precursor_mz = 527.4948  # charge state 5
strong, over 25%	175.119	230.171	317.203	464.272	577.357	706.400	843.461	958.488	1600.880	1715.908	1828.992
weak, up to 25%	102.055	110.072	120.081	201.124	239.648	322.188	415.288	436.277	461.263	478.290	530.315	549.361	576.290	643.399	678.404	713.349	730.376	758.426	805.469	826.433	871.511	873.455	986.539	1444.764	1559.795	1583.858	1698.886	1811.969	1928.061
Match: [+229.1629]-SFLEVLDGK[+229.1629]IDDLHDFRR (99%)
Modified residues: a TMT 6/10/11-plex tag on the N-terminus and a TMT 6/10/11-plex tag on K9; Formula: C113[13C]8H191N29[15N]2O34; Monoisotopic mass: 2632.4379 Da; Protein: Homer protein homolog 2 (HOMER2, Q9NSB8); Taxon: Homo sapiens; Observed mass: 2632.438 Da; Residues whose order the peaks leave open: G8-D11, H14-D15, F16-R17
Matched peaks: b4 at 706.400, b2 at 464.272, y6 at 843.461, y11 at 1600.880, y12 at 1715.908, b3 at 577.357, y13 at 1828.992, y1 at 175.119, y7 at 958.488, b1 at 317.203, cleaved tag at 230.171, a2 at 436.277, y3^2 at 239.648, y14 at 1928.061, immonium H at 110.072, b5 at 805.469, immonium E at 102.055, y5 at 730.376, a4 at 678.404, y5-NH3 at 713.349, a3 at 549.361, y12-NH3 at 1698.886, internal LDGK[+229.1629] at 643.399, internal DGK[+229.1629] at 530.315, y3 at 478.290, immonium F at 120.081, y3-NH3 at 461.263, y4-NH3 at 576.290, y11-NH3 at 1583.858, y6-NH3 at 826.433, y13-NH3 at 1811.969, internal GK[+229.1629] at 415.288

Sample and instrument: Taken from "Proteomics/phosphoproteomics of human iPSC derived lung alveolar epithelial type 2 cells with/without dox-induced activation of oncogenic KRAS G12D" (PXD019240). The sample under study is from Homo sapiens. The protease here was trypsin. The instrument was Q Exactive HF-X. Fragment peaks have been charge-reduced to 1+ wherever their charge could be determined.